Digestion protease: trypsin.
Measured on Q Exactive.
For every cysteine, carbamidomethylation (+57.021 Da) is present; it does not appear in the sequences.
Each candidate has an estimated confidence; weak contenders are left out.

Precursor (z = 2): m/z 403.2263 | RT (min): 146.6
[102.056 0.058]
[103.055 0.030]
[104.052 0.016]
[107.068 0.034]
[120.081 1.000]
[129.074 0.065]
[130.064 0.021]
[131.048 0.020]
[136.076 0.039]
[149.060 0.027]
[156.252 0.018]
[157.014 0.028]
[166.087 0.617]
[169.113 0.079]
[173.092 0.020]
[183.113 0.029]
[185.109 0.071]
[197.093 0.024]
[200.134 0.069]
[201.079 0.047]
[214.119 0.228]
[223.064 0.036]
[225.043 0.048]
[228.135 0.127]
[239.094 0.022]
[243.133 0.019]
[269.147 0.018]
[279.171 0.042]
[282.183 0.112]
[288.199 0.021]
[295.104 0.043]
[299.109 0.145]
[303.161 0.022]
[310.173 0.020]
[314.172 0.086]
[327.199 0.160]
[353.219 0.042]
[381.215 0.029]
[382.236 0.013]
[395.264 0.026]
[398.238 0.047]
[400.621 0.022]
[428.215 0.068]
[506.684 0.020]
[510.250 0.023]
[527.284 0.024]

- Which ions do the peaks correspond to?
  102.06: imm E, 120.08: imm F, 166.09: y1, 197.09: b2-NH3, 214.12: b2, 228.14: int(NL), 243.13: int(EL), 279.17: y2, 314.17: int(LAE), 381.22: b4-NH3, 398.24: b4, 428.22: int(NLAE), 527.28: b5

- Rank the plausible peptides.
  VNLAELF (0.95)